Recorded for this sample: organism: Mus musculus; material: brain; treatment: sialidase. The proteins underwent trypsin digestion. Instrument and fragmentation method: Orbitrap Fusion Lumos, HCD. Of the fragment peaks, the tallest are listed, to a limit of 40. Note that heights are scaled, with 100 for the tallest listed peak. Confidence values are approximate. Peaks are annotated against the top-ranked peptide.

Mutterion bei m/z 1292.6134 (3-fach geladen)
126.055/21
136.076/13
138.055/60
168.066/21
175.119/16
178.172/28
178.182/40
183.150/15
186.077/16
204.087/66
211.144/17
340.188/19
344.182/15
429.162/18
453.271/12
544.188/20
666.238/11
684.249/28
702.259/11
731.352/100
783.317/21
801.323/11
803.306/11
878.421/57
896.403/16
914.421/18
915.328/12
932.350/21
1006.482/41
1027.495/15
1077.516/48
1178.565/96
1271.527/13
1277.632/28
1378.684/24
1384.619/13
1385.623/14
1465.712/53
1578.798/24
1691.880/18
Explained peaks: no ion series assigned
ID: none found